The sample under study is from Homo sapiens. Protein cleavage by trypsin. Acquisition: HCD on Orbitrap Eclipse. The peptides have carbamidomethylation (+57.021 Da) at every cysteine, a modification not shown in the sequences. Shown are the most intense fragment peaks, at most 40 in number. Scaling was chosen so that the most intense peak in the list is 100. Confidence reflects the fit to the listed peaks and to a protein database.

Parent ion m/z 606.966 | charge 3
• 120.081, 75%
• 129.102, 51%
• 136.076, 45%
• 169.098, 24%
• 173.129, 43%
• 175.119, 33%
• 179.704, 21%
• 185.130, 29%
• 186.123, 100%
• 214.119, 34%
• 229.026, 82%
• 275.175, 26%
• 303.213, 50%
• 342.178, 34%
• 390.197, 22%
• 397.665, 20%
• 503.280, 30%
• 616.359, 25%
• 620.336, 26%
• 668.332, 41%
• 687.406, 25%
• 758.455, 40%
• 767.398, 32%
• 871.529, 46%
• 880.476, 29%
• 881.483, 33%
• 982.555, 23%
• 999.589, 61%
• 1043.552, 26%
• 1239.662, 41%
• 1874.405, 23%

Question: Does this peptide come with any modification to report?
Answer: No reportable modification.

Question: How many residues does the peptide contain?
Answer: It contains 15 residues.

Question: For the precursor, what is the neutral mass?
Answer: It is 1817.876 Da, since (m/z − 1.00728) × 3 gives that value.

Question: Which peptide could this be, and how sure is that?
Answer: SQGCFPVYLVYSDKR
Assignment confidence: 0.99

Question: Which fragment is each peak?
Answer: imm. F = 120.081, y2 = 303.213, imm. Y = 136.076, y10 = 1239.662, y5 = 668.332, y1 = 175.119, y7 iso1 = 881.483, y6 = 767.398, y7 = 880.476, y10^2 = 620.336, y8 = 1043.552

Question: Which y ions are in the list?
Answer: y1, y2, y5, y6, y7, y8 and y10.

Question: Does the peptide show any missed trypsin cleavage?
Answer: Missed cleavage count: 1; located after K14.

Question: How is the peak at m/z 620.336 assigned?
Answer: m/z 620.336 is identified as y10^2, representing the last 10 residues (PVYLVYSDKR), charge 2+.

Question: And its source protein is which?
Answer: Nischarin (NISCH, Q9Y2I1), residues 852 to 866.